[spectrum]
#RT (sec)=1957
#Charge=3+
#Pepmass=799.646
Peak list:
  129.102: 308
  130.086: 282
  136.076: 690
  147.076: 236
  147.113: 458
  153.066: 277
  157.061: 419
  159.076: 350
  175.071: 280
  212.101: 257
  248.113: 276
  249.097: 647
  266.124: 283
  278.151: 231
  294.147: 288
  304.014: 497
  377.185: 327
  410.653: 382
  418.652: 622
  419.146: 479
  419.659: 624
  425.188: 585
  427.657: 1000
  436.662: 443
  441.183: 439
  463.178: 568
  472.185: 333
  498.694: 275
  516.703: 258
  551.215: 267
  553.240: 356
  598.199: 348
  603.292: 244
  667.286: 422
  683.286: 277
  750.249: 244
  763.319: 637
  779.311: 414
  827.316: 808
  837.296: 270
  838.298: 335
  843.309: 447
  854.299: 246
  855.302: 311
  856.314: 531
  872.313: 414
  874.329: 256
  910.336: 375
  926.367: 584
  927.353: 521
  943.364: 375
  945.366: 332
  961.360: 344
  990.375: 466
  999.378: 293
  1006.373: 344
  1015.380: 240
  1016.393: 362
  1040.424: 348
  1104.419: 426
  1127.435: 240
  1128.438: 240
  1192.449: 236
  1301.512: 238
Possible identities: {"QHM[Oxidation]DSSTSAASSSNYC[Carbamidomethyl]NQMM[Oxidation]K": "60%", "QHM[Oxidation]DSSTSAASSSNYC[Carbamidomethyl]NQM[Oxidation]MK": "35%"}
The fragments leave the site open.
Protein match: Ribonuclease pancreatic (RNASE1, P61823)
Species: Bos taurus
What each peak is (top candidate): 129.10: y1-H2O, 130.09: y1-NH3, 136.08: Imm-Y, 147.11: y1, 248.11: b2-H2O, 249.10: b2-NH3, 266.12: b2, 294.15: y2, 425.19: y3, 436.66: b8-H2O²⁺, 472.19: b9-H2O²⁺, 516.70: b10²⁺, 551.22: b11-H2O²⁺, 553.24: y4, 603.29: y5-CH4SO, 667.29: y5, 763.32: y6-CH4SO, 827.32: y6, 872.31: b8-H2O, 926.37: y17-H2O²⁺, 961.36: b9, 990.38: y7, 1015.38: b10-NH3, 1040.42: y8-CH4SO, 1104.42: y8, 1301.51: y11-CH4SO

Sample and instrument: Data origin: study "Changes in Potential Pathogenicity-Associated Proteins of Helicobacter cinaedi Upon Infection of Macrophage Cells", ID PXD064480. The origin of the sample is Helicobacter cinaedi CCUG 18818 = ATCC BAA-847. Proteome of Helicobacter cinaedi strain BAA-847 was profiled under standard culture conditions and after 24 h infection of M1-type macrophages derived from donor blood, to find proteins linked to pathogenicity and foam cell formation. Peptides were produced with trypsin as the protease. The experiment used Q Exactive HF as its mass spectrometer.